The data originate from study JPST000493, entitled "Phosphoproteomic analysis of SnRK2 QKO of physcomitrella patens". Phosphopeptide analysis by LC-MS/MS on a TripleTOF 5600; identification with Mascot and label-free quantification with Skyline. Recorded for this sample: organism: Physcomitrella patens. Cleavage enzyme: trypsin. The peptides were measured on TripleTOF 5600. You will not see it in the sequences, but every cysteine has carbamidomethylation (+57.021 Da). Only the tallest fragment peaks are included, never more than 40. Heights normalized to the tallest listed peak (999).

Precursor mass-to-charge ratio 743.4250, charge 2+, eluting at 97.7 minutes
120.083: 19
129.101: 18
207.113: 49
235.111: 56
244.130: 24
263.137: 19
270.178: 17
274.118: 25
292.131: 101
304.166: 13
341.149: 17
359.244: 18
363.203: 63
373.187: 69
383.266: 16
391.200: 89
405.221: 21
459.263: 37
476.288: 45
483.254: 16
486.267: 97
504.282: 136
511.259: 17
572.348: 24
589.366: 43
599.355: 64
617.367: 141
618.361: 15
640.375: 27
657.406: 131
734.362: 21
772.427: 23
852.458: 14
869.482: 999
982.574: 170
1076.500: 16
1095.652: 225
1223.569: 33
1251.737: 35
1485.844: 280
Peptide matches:
* SFGVLIPDQGIALR (0.99)
Theoretical neutral mass: 1484.8351 Da
Mass error: +0.2 ppm
Matched intensity: 90%
Cleavages seen: 8 of 13
Neutral mass: 1484.835 Da
Peak annotations: 869.482: y8 | 1485.844: p | 1095.652: y10 | 982.574: y9 | 617.367: b6 | 504.282: b5 | 657.406: y6 | 292.131: b3 | 486.267: b5-H2O | 391.200: b4 | 373.187: b4-H2O | 599.355: b6-H2O | 363.203: a4 | 235.111: b2 | 207.113: a2 | 476.288: a5 | 1251.737: y12 | 640.375: y6-NH3 | 274.118: b3-H2O | 772.427: y7 | 120.083: immonium F | 359.244: y3 | 341.149: int PDQ | 383.266: int GVLI | 852.458: y8-NH3 | 304.166: int FGV